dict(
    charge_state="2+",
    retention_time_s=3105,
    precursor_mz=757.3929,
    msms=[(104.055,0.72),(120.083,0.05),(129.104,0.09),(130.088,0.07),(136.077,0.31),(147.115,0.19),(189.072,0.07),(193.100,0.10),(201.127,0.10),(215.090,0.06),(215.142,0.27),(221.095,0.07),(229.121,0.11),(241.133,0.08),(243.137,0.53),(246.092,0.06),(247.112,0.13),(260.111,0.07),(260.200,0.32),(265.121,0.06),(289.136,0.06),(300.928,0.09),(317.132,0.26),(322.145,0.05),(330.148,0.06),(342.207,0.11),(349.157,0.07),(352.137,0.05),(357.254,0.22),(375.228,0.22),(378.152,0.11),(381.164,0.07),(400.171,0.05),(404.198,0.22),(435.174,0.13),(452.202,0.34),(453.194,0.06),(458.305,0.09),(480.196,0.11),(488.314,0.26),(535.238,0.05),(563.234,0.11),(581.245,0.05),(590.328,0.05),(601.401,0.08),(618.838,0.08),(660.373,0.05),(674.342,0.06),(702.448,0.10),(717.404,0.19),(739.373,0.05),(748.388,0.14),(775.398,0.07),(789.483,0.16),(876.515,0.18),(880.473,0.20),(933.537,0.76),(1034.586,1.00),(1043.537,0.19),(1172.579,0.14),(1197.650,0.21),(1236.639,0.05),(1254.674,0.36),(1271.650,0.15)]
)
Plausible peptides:
1. AGMGYTGSSTILDLK: 99%
Modifications: none
Elemental formula: C65H108N16O23S
Intensity explained: 70%
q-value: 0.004
Observed mass: 1512.771 Da
Residues the ladder does not order: A1-M3
Peak assignments: 104.055: imm. M; 129.104: y(1)-H2O+; 130.088: y(1)-NH3+; 136.077: imm. Y; 147.115: y(1)+; 189.072: int. GM; 193.100: int. GY-CO; 201.127: int. LD-CO; 215.142: int. TI; 221.095: int. GY; 229.121: int. LD; 246.092: int. GMG; 247.112: int. YT-H2O; 260.111: b(3)+; 260.200: y(2)+; 265.121: int. YT; 289.136: a(4)+; 317.132: b(4)+; 322.145: int. GYT; 352.137: int. MGY; 375.228: y(3)+; 452.202: a(5)+; 480.196: b(5)+; 488.314: y(4)+; 563.234: b(6)-H2O+; 581.245: b(6)+; 590.328: y(11)-H2O++; 601.401: y(5)+; 618.838: y(12)-H2O++; 702.448: y(6)+; 748.388: precursor-H2O++; 789.483: y(7)+; 876.515: y(8)+; 933.537: y(9)+; 1034.586: y(10)+; 1197.650: y(11)+; 1254.674: y(12)+
Likely also present: IEVEYYGAMTPLK (2+), giving 243.137: b(2)+; 342.207: b(3)+; 357.254: y(3)+; 458.305: y(4)+; 717.404: y(7)+; 880.473: y(8)+; 1043.537: y(9)+; 1172.579: y(10)+; 1271.650: y(11)+

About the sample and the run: Peptides were generated by digestion with trypsin. Data were collected with HCD fragmentation on Q Exactive HF-X.